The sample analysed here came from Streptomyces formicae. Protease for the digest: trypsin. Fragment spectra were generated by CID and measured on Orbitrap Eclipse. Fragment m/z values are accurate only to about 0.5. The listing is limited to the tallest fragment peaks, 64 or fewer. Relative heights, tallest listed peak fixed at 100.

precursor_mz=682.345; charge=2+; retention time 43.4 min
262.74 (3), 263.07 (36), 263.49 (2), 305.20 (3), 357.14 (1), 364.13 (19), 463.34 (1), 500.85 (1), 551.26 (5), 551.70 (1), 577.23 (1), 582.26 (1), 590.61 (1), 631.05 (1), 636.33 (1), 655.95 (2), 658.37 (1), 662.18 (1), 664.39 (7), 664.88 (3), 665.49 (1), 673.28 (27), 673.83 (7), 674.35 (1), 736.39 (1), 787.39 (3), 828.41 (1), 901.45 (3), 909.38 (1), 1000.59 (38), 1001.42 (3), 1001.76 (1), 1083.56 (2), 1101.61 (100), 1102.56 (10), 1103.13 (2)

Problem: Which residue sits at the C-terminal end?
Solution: M = methionine.

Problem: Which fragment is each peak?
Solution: 263.07 (y2 +PM(ox)) | 364.13 (y3 +T) | 787.39 (b5) | 901.45 (b6 +N) | 1000.59 (b7 +V) | 1101.61 (b8 +T) | 673.28 (precursor-H2O(2+)) | 1001.42 (b7 13C) | 1102.56 (b8 13C)

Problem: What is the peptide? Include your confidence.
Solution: (tmtpro)-GPQAENVTPM(ox), probability 0.99

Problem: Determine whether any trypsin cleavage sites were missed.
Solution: The peptide contains none.

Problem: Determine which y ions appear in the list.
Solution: y2 and y3.